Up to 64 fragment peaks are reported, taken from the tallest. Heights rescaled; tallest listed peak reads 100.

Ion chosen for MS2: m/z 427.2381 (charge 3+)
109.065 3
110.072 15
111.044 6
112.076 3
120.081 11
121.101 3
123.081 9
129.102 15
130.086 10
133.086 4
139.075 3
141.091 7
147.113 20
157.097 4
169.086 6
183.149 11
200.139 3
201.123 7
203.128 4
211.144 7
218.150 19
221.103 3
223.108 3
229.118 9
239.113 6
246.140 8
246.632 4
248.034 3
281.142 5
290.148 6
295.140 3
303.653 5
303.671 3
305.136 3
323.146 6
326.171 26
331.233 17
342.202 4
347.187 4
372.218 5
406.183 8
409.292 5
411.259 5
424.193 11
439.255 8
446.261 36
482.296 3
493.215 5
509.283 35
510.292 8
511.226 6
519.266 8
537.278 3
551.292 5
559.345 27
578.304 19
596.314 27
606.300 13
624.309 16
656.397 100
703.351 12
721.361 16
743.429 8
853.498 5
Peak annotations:
mz,ion
147.11,y1
218.15,y2
331.23,y3
446.26,y4
559.35,y5
656.40,y6
743.43,y7
372.22,y7^2
323.15,b3
424.19,b4
537.28,b5
624.31,b6
721.36,b7
129.10,y1-18
130.09,y1-17
200.14,y2-18
201.12,y2-17
305.14,b3-18
406.18,b4-18
519.27,b5-18
606.30,b6-18
303.65,b6-18^2
703.35,b7-18
509.28,a5
596.31,a6
183.15,PL-28 internal
211.14,PL internal
221.10,HT-18 internal
229.12,LD internal
239.11,HT internal
326.17,PLD internal
342.20,LDL internal
411.26,ISPL internal
439.26,PLDL internal
510.29,PLDLA internal
110.07,immonium H
Suggested sequence: GQHTISPLDLAK
Confidence: very high
Molecular formula: C56H94N16O18
Monoisotopic mass: 1278.6932 Da
Cleavages seen: 9 of 11
Source protein: Poly(rC)-binding protein 1 (PCBP1, Q15365)
Position in protein: 226-237
Measured neutral mass: 1278.692 Da
Cleavage: one end was not made by the enzyme
Residues the ladder does not order: G1-H3

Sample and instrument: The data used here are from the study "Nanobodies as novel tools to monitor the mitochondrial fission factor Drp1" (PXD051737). The sample is from Homo sapiens. Recorded for this sample: strain: U2OS; material: cell lysate pull-down (bound fraction); extract: nanotrap immunoprecipitation. Proteolysis was carried out with trypsin. The instrument in this experiment was Q Exactive HF. Multiply charged fragments may be listed at their singly charged m/z, since the data were charge-deconvoluted.